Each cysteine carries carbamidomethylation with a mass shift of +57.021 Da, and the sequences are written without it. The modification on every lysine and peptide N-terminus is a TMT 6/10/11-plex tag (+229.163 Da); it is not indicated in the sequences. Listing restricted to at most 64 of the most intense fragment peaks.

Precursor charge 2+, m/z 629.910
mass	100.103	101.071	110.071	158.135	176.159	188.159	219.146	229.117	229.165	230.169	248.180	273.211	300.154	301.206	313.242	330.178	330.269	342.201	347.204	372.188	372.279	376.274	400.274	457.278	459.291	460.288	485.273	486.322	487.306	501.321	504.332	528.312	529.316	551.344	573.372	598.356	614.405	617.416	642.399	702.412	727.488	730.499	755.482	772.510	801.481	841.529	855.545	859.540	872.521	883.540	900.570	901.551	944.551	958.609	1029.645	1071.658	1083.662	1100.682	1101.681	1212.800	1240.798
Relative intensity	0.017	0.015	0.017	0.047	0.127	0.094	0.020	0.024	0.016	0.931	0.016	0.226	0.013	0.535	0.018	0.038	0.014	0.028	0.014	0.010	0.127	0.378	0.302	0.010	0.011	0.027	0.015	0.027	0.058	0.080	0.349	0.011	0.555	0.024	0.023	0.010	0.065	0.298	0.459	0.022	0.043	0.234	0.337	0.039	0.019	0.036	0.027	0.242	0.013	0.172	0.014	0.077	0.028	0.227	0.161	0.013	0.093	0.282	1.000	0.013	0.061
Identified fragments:
ion	m/z
Imm-Q	101.07
internal-VE	229.12
whole tag	230.17
a1	273.21
b1	301.21
internal-VEL	342.20
a2	372.28
y1	376.27
b2	400.27
y2-H2O	486.32
y2-NH3	487.31
a3	501.32
y2	504.33
b3	529.32
a4	614.41
y3	617.42
b4	642.40
a5	727.49
y4	730.50
b5	755.48
y5-H2O	841.53
a6	855.55
y5	859.54
b6	883.54
y6	958.61
Hits:
- AVELLQK (prob. 99%)
Modifications: only the fixed ones; Formula: C52[13C]8H105N11[15N]2O15; Monoisotopic mass: 1257.8062 Da; Matched intensity: 70%; Cleavages seen: 6 of 6; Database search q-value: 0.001; Measured neutral mass: 1257.805 Da; Residues the ladder does not order: none

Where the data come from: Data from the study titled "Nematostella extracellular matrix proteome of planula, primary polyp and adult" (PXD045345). Sample source (organism): Nematostella vectensis. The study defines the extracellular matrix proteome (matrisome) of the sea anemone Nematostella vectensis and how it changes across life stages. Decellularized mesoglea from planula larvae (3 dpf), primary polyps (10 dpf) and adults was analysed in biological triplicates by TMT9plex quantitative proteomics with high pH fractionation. The sample: material: decellularized mesoglea (extracellular matrix). Protease: trypsin. Measurements were performed with Q Exactive as the instrument.